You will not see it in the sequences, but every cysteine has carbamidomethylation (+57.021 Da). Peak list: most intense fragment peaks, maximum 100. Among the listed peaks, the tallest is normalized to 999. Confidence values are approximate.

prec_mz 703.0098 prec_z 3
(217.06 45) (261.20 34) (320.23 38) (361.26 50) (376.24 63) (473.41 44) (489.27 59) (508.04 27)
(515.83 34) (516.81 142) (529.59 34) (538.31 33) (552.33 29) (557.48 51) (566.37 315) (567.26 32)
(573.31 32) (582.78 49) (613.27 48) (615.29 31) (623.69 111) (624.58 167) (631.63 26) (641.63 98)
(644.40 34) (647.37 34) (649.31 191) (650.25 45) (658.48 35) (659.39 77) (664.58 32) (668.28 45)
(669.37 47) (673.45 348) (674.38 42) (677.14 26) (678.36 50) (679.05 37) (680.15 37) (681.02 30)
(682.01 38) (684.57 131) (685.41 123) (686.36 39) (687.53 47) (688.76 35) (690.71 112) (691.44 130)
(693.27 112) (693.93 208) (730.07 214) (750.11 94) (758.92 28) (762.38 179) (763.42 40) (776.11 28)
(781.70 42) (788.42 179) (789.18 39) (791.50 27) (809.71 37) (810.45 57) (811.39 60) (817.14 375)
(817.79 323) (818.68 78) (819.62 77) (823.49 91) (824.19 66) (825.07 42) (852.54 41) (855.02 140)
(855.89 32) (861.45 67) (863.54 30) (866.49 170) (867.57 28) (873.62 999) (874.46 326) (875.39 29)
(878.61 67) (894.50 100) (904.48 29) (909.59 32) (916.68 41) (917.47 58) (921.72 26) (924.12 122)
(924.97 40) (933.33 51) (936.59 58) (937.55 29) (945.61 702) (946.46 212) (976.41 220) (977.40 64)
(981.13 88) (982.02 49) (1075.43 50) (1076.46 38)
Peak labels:
mz,ion
261.20,y2
376.24,y3
489.27,y4
649.31,y5
762.38,y6
861.45,y7
976.41,y8
894.50,y15++
320.23,b2
647.37,b5
904.48,b7
516.81,b8++
566.37,b9++
623.69,b10++
673.45,b11++
730.07,b12++
866.49,b14++
924.12,b15++
981.13,b16++
650.25,y5 M+1
763.42,y6 M+1
977.40,y8 M+1
Interpretation: YRPTEEQQVDVLCIDNK (confidence 99%)
Modified residues: only the fixed ones
Calculated monoisotopic mass: 2106.0052 Da
Error: +1.1 ppm
Matched intensity: 28%
Bond coverage: 12 of 16
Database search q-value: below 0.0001
Measured neutral mass: 2106.008 Da

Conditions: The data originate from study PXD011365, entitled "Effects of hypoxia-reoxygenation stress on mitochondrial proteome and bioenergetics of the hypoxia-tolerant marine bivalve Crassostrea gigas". In terms of species, the sample is from Magallana gigas. The sample: material: gill mitochondria; extract: phosphoprotein-enriched mitochondrial proteins. Enzymatic digestion was performed using trypsin. The fragment scans are low resolution (about ±0.5 m/z).